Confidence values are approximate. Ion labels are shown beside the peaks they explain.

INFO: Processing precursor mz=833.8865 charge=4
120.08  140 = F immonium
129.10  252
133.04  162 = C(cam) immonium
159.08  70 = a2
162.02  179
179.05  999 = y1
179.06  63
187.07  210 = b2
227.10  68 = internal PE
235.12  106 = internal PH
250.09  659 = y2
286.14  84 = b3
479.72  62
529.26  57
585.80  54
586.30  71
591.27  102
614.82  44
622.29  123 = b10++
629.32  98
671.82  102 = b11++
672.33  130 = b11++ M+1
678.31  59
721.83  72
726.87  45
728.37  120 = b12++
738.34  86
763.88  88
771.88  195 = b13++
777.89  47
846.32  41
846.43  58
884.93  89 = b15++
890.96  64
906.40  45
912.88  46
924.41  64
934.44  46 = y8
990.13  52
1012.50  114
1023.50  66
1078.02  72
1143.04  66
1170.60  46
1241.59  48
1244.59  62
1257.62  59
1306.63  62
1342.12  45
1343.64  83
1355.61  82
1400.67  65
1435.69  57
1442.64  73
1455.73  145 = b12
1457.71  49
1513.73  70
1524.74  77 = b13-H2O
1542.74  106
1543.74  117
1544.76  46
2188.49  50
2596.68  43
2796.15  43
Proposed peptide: DAVPHPRFYC(+57.02)VLSPEASEDDLNRLDSVAC(+57.02), 90%
Calculated monoisotopic mass: 3331.5238 Da | Error: -2.1 ppm | Matched intensity: 52% | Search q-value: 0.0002 | Precursor neutral mass: 3331.517 Da

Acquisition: The protease used was Asp-N. Mass spectrometer: Orbitrap Exploris 480. Fragmentation method: HCD.